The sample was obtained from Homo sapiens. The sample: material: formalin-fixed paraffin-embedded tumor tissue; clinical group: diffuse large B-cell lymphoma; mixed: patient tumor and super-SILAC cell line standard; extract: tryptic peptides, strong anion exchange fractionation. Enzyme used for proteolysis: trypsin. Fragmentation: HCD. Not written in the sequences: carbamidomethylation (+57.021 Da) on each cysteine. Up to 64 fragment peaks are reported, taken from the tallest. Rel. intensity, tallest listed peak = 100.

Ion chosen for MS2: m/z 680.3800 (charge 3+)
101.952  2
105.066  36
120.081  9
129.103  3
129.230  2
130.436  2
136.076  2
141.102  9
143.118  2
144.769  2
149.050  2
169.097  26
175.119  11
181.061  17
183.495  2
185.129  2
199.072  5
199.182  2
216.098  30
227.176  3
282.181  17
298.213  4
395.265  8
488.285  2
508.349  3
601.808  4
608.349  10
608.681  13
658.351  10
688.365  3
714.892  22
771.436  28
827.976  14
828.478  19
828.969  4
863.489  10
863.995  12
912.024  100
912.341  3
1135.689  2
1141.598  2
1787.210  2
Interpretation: SQPAILLLTAARDAEEALR with an M+1 precursor - 90%
Modified residues: none
Matched intensity: 79%
Backbone bonds with an ion: 10 of 18
Observed mass: 2038.118 Da (M+1 peak)
Order taken from the database: S1-Q2, T9-D13, A14-E15, E16-L18
Interpreted peaks: 141.102 int PA-CO, 169.097 int PA, 175.119 y_1, 185.129 int AI, 199.072 b_2-NH3, 199.182 int IL-CO, 216.098 b_2, 227.176 int IL, 282.181 int PAI, 298.213 int AIL, 395.265 int PAIL, 488.285 y_4, 508.349 int PAILL, 601.808 y_11++, 608.349 y_17+++, 608.681 y_17+++ iso1, 658.351 y_12++, 688.365 y_6, 714.892 y_13++, 771.436 y_14++, 827.976 y_15++, 828.478 y_15++ iso1, 863.489 y_16++, 863.995 y_16++ iso1, 912.024 y_17++